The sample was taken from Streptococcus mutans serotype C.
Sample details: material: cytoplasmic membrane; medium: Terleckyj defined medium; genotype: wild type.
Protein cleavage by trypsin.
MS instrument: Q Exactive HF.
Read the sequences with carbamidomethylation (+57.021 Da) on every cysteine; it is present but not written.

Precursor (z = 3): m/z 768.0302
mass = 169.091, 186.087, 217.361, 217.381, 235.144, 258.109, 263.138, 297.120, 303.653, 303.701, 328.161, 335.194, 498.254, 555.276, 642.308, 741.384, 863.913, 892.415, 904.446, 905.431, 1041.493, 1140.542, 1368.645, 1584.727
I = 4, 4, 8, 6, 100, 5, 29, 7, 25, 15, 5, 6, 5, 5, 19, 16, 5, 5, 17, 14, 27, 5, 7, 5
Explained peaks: {"235.144": "a2", "263.138": "b2", "1041.493": "y9", "642.308": "y6", "904.446": "y8", "741.384": "y7", "1368.645": "y12", "335.194": "y3", "555.276": "y5", "258.109": "internal EGA", "498.254": "y4", "328.161": "internal NNV", "186.087": "internal AN"}
Best match: YVEGAGAANTNNVHYVSGYSTK
Estimated confidence: good, 90%
Other possibilities: none found
Calculated monoisotopic mass: 2301.0662 Da
Error: +1.1 ppm
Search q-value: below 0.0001
Source protein: ABC transporter substrate-binding protein (IGS65_000420, A0AAX1K2I9)
Residues: 272-293
Taxon: Streptococcus mutans
Observed mass: 2301.069 Da